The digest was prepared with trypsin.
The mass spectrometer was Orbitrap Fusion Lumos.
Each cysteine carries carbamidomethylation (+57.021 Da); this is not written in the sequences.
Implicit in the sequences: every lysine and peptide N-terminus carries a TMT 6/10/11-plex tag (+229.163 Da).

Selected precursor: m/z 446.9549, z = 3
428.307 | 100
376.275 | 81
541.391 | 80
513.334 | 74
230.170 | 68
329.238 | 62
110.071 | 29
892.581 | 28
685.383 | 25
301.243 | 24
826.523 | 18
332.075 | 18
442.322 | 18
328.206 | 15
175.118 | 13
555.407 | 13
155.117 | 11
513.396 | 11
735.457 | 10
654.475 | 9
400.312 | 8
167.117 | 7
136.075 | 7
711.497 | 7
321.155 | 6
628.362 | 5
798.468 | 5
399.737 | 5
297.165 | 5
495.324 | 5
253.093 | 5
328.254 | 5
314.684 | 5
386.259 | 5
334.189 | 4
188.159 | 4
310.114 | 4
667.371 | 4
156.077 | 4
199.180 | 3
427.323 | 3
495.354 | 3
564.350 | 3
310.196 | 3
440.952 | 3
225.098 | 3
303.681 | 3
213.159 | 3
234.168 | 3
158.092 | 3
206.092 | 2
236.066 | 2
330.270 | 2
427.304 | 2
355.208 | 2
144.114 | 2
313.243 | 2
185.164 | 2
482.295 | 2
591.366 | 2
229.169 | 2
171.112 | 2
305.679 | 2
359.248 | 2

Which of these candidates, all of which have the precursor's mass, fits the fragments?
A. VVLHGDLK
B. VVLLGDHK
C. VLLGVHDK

B

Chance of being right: 0.99
Fragment ions:
m/z 110.071: immonium H
m/z 171.112: internal-LG
m/z 185.164: internal-VL-CO
m/z 213.159: internal-VL
m/z 225.098: internal-DH-CO
m/z 230.170: tag ion
m/z 253.093: internal-DH
m/z 301.243: a1
m/z 305.679: y3-H2O++
m/z 310.114: internal-GDH
m/z 314.684: y3++
m/z 329.238: b1
m/z 334.189: y4-H2O++
m/z 359.248: y1-NH3
m/z 376.275: y1
m/z 399.737: y5++
m/z 400.312: a2
m/z 428.307: b2
m/z 440.952: p-H2O+++
m/z 482.295: b7++
m/z 495.324: y2-H2O
m/z 513.334: y2
m/z 513.396: a3
m/z 541.391: b3
m/z 628.362: y3
m/z 654.475: b4
m/z 667.371: y4-H2O
m/z 685.383: y4
m/z 711.497: b5
m/z 798.468: y5
m/z 826.523: b6